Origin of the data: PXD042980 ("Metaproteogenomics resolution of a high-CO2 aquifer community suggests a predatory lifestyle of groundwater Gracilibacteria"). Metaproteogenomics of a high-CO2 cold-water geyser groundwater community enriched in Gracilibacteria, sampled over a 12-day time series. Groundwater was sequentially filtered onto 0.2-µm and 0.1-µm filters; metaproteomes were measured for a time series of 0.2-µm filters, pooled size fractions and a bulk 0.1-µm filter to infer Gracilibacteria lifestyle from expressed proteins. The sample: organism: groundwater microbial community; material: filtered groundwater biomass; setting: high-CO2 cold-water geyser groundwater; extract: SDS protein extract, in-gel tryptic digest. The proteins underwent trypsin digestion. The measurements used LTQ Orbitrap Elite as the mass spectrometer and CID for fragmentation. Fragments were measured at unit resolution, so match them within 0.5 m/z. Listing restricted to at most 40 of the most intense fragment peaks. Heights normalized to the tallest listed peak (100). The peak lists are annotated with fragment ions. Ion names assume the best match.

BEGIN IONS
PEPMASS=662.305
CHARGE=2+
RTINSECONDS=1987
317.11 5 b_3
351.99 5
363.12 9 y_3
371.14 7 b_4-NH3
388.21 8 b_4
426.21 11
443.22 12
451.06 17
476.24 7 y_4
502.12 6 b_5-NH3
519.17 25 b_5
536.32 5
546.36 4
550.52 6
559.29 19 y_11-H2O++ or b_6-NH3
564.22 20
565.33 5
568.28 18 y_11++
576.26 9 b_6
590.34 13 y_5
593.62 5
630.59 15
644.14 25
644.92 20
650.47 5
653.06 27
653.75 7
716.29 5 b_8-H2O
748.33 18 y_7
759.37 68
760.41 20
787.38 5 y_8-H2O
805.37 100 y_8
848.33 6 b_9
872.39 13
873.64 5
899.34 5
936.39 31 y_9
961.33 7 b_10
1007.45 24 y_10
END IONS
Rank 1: GMQAMGSANLTDK
Confidence: confident, 99%
Alternatives: none close
Mods: none | Formula: C52H90N16O20S2 | Monoisotopic mass: 1322.5959 Da | Intensity explained: 52%